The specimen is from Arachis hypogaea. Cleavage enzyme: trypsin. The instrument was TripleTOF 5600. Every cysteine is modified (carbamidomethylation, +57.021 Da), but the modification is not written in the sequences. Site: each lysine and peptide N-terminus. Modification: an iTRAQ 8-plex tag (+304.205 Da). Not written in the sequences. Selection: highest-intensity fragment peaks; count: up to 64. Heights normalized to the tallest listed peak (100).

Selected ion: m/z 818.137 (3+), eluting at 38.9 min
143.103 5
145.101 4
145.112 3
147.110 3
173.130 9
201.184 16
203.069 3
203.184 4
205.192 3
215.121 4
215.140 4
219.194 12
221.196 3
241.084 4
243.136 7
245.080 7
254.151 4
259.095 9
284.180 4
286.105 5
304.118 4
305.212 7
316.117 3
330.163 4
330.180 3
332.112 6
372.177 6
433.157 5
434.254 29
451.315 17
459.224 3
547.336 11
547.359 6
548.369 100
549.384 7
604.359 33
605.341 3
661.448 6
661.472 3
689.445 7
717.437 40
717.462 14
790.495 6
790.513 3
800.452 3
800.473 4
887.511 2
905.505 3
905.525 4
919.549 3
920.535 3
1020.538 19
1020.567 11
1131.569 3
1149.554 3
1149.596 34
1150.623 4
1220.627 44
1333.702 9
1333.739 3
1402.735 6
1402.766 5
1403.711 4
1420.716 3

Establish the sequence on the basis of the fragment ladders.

The precursor appears at m/z 818.137 with charge 3+; its neutral mass is 2451.389 Da.

The y ladder begins at 19.018 (water plus a proton) and is read from the C-terminus:
y1 451.315: +432.297 = K(+304.21)
y2 548.369: +97.054 = P
y3 661.448: +113.079 = L/I
y4 790.495: +129.047 = E
y5 919.549: +129.054 = E
Final y -> MH+: 1532.85 = residues not identified by this step

The b ions, taken from the N-terminus, build up from a proton (1.007):
b1 434.254: +433.247 = E with the terminal +304.21
b2 547.336: +113.082 = L/I
b3 604.359: +57.023 = G
b4 717.437: +113.078 = L/I
b6 905.525: +188.088 = maybe S + T; order not shown
b7 1020.538: +115.013 = D
b8 1149.596: +129.058 = E
b9 1220.627: +71.031 = A
b10 1333.702: +113.075 = L/I

Across the two ladders, b 1333.702 to the complement of y 919.549: 200.15 = residues not identified by this step

From these steps alone: ELGL[gap 188.088]DEAL[gap 200.15]EELPK. Leu and Ile weigh the same, so both are written L.

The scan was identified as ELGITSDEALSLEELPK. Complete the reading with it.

188.088 Da is TS, whose residues add up to 188.080.
200.15 Da is SL, whose residues add up to 200.116.
Total: 2451.357 Da calculated, 2451.389 Da from the precursor.

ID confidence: 0.95
Assigned peaks:
internal IT	215.140
whole tag	305.212
internal SLE	330.163
internal LEE	372.177
internal TSDE	433.157
b1	434.254
y1	451.315
b2	547.336
y2	548.369
b3	604.359
y3	661.448
a4	689.445
b4	717.437
y4	790.495
b5-18	800.473
b6-18	887.511
b6	905.525
y5	919.549
b7	1020.538
b8-18	1131.569
b8	1149.596
b9	1220.627
b10	1333.702
b11-18	1402.735